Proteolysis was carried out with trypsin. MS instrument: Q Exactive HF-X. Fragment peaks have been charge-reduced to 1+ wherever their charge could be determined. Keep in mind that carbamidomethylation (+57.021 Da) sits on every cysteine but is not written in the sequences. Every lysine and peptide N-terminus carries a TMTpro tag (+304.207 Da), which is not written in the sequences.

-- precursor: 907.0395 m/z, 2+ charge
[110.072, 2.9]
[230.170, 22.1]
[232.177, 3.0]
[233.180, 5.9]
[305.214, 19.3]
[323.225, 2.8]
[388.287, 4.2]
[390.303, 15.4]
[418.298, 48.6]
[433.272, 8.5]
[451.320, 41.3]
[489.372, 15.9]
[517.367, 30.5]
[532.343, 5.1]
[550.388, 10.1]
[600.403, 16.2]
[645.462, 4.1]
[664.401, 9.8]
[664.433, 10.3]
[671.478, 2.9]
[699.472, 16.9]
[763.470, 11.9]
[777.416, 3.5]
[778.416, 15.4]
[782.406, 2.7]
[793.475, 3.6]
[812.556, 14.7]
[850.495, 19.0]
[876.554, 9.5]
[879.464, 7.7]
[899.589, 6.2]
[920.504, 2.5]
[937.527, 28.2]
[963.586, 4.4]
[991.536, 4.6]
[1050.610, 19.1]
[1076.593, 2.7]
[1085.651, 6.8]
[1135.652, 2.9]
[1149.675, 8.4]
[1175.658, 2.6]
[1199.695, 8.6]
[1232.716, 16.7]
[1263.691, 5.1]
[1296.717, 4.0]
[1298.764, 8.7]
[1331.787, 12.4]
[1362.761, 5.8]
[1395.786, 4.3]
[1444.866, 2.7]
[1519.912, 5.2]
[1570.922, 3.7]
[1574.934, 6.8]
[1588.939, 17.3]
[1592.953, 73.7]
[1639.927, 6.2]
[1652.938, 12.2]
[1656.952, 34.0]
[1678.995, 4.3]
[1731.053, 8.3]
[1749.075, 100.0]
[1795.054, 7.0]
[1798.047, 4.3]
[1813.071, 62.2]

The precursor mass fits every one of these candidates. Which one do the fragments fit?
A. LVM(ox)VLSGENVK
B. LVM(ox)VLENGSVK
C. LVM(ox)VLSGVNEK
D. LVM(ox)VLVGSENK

A fits best.

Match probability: 99%
What each peak is:
prec	1813.071
b_1	418.298
y_1	451.320
b_2	517.367
y_6	937.527
tag ion	305.214
y_7	1050.610
y_5	850.495
b_4-64	699.472
y_9-64	1232.716
b_3-64	600.403
a_2	489.372
a_1	390.303
b_5-64	812.556
y_10-64	1331.787
b_4	763.470
y_3	664.433
y_2	550.388
b_3	664.401
b_5	876.554
b_10-64	1298.764
b_9-64	1199.695
y_8	1149.675
b_8-64	1085.651
b_6-64	899.589
b_10	1362.761
b_9	1263.691
b_6	963.586
y_10	1395.786
y_9	1296.717
y_4	793.475
y_6-17	920.504